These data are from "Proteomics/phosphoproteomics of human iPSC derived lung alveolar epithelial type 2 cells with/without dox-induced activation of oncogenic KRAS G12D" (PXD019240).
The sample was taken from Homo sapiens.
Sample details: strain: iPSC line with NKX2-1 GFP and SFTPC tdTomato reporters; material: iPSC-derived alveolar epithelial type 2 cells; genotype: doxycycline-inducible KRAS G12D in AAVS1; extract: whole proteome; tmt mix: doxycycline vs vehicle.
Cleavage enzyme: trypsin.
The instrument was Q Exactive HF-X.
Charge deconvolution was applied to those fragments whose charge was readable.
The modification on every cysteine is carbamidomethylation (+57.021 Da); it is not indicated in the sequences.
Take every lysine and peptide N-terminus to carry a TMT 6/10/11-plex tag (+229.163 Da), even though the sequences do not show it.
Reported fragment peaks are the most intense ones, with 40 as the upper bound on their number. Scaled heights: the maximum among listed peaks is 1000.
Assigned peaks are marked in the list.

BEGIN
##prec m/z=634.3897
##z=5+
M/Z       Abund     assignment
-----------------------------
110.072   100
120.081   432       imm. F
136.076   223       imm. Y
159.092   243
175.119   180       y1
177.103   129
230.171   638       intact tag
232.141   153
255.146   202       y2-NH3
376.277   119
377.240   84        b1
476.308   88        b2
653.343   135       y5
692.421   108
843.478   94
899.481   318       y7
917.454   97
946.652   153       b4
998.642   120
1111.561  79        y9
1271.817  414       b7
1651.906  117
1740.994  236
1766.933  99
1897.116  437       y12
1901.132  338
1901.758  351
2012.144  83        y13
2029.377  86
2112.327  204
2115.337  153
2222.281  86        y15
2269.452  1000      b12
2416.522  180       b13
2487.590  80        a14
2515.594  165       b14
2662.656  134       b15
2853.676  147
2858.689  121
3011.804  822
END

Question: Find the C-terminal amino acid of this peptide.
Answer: Arginine, written R.

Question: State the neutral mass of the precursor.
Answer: Computed: 3166.912 Da. Method: (m/z − 1.00728) × 5.

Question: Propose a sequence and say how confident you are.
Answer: FVIKPIDKKAPDFVFYAPR
Conf.: 99%

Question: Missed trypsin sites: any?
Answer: Cleavage did not occur after K8 and K9; the total is 2.

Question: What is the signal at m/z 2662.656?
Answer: m/z: 2662.656 | Ion: b15 | Description: the first 15 residues (FVIKPIDKKAPDFVF), charge 1+

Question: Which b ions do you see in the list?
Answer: b1, b2, b4, b7, b12, b13, b14 and b15.

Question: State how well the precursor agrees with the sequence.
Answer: The theoretical value, m/z 634.3889, yields a relative error of +1.2 ppm.